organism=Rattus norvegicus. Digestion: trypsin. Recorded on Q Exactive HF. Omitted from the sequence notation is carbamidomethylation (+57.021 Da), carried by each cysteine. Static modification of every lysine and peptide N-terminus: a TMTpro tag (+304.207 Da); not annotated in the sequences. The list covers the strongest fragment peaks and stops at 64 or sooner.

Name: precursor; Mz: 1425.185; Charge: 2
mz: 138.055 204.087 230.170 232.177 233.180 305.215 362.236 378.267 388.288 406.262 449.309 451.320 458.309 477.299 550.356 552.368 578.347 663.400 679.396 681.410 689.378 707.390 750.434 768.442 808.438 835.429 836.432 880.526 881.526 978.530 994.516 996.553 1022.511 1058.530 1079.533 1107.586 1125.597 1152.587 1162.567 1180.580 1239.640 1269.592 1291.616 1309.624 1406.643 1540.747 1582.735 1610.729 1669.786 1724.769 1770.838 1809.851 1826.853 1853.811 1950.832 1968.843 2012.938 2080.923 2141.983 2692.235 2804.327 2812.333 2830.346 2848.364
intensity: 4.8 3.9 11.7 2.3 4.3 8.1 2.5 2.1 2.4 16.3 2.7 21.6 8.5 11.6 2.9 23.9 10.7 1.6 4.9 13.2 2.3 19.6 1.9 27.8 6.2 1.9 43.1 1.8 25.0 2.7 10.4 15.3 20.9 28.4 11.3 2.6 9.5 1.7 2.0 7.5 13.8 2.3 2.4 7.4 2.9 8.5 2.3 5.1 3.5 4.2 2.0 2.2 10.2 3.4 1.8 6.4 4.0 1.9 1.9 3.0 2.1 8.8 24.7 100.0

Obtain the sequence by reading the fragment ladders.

The precursor ion (m/z 1425.185, charge 2+) has a neutral mass of 2848.355 Da.

y series, read from the C-terminus, beginning at water plus a proton (19.018):
y1 451.320: +432.302 = K(+304.21)
y2 552.368: +101.048 = T
y3 681.410: +129.042 = E
y4 768.442: +87.032 = S
y5 881.526: +113.084 = L/I
y6 996.553: +115.027 = D
y7 1125.597: +129.044 = E
y8 1239.640: +114.043 = N
y10 1540.747: +301.107 = maybe D + W; order not shown
y11 1669.786: +129.039 = E
y12 1770.838: +101.052 = T
Gap between the last y ion and the whole peptide (MH+): 1078.52 = a stretch of undetermined residues

b ladder, read from the N-terminal end, beginning with a proton (1.007):
b1 406.262: +405.255 = T with the terminal +304.21
b2 477.299: +71.037 = A
b3 578.347: +101.048 = T
b4 707.390: +129.043 = E
b5 836.432: +129.042 = E
b6 1022.511: +186.079 = W
b7 1079.533: +57.022 = G
b8 1180.580: +101.047 = T
b9 1309.624: +129.044 = E
b11 1610.729: +301.105 = maybe D + W; order not shown
b12 1724.769: +114.040 = N
b13 1853.811: +129.042 = E
b14 1968.843: +115.032 = D

Combined: TATEEWGTE(301.105 Da)NEDLSETK. These steps give only the mass of each gap. I and L are not distinguished.

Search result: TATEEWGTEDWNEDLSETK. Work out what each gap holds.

Gap 301.105 -> DW (301.106)
Whole peptide: calculated 2848.354 Da, measured 2848.355.

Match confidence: 99%
Fragment ions:
  305.215 intact tag
  378.267 a1
  406.262 b1
  449.309 a2
  451.320 y1
  477.299 b2
  550.356 a3
  552.368 y2
  578.347 b3
  663.400 y3-H2O
  679.396 a4
  681.410 y3
  689.378 b4-H2O
  707.390 b4
  750.434 y4-H2O
  768.442 y4
  808.438 a5
  836.432 b5
  881.526 y5
  994.516 a6
  996.553 y6
  1022.511 b6
  1079.533 b7
  1107.586 y7-H2O
  1125.597 y7
  1152.587 a8
  1162.567 b8-H2O
  1180.580 b8
  1239.640 y8
  1291.616 b9-H2O
  1309.624 b9
  1406.643 b10-H2O
  1540.747 y10
  1582.735 a11
  1610.729 b11
  1669.786 y11
  1724.769 b12
  1770.838 y12
  1809.851 y13-H2O
  1853.811 b13
  1950.832 b14-H2O
  1968.843 b14